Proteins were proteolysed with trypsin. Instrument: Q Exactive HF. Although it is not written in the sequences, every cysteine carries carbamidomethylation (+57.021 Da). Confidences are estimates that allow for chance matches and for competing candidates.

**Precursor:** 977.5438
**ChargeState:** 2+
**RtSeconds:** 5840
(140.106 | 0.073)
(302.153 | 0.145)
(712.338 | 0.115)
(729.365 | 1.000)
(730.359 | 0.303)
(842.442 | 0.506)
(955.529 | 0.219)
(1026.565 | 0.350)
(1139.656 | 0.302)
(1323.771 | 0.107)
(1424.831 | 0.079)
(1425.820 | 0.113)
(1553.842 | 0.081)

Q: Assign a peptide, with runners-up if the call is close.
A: MGLVETK(+56.03)LAIIPGGGGTQR (fairly high)

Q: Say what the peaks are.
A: 729.37: y8 | 842.44: y9 | 1026.57: y11 | 1139.66: y12 | 955.53: y10 | 302.15: b3 | 712.34: y8-NH3 | 1323.77: y13 | 1553.84: y15 | 1424.83: y14

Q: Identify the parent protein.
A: Methylglutaconyl-CoA hydratase, mitochondrial (Auh, Q9JLZ3), residues 180 to 198.

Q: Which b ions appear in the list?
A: b3.

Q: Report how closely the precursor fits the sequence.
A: Calculated m/z: 977.5431; error: +0.7 ppm.